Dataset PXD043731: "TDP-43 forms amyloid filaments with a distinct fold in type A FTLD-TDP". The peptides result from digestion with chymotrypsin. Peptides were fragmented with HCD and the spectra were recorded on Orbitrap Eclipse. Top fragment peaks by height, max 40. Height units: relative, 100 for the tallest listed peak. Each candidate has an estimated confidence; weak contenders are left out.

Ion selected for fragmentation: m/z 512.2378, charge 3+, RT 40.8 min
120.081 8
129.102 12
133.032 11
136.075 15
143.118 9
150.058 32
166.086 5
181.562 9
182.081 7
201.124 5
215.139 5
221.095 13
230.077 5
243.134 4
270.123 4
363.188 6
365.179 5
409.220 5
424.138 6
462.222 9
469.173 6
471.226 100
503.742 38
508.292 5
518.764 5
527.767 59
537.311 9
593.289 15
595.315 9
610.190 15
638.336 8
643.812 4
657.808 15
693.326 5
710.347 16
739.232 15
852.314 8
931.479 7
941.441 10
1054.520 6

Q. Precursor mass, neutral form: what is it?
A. From (m/z − 1.00728) × 3 we get 1533.692 Da.

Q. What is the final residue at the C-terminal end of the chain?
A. Residue: methionine (M).

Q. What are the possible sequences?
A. VRASSHSTDLMEAM
P(correct): 99%

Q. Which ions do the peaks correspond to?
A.
b2-NH3++ 120.081
y1 150.058
y2 221.095
b7++ 363.188
b9-H2O++ 462.222
b9++ 471.226
b10-H2O++ 518.764
b10++ 527.767
b11++ 593.289
b6 638.336
b12++ 657.808
b13++ 693.326
b9 941.441
b10 1054.520

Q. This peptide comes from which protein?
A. Isoform M1 of Pyruvate kinase PKM (PKM, P14618-2), residues 399 to 412.

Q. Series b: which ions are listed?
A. b6, b7, b9, b10, b11, b12 and b13.

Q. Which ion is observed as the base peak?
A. That's b9++ at m/z 471.226, in other words the first 9 residues (VRASSHSTD), charge 2+.